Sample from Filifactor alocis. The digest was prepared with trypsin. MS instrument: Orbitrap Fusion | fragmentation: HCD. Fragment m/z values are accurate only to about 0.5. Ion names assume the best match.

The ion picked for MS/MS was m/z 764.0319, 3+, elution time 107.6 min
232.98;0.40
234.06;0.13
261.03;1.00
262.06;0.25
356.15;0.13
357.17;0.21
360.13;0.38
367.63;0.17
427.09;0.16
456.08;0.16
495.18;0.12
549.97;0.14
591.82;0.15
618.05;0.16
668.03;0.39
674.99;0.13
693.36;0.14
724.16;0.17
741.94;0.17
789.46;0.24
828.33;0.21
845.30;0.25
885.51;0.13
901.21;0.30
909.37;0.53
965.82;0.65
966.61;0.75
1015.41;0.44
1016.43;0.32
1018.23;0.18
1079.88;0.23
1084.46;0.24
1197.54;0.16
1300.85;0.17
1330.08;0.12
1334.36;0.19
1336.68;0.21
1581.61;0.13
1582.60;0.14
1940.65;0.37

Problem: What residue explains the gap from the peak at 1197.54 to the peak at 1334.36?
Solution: Spacing 136.82 -> histidine (H), residue mass 137.06.

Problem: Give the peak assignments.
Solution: 1084.46 = y9; 1197.54 = y10; 1334.36 = y11; 668.03 = y11^2; 845.30 = y14^2; 909.37 = y15^2; 965.82 = y16^2; 1015.41 = y17^2; 1079.88 = y18^2; 261.03 = b2; 360.13 = b3; 828.33 = b7; 1581.61 = b13; 232.98 = a2; 1582.60 = b13 iso1

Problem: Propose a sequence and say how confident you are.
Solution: MEVLEILQHLEDMMEQSSK
Posterior probability: 99%

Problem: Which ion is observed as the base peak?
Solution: mz=261.03; ion=b2; description=the first 2 residues (ME), charge 1+

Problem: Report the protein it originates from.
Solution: Uncharacterized protein (HMPREF0389_00864, D6GQ89), residues 1 to 19.

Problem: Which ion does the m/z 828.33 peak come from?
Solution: m/z: 828.33 | Ion: b7 | Description: the first 7 residues (MEVLEIL), charge 1+

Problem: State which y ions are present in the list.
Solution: y9, y10, y11, y14, y15, y16, y17 and y18.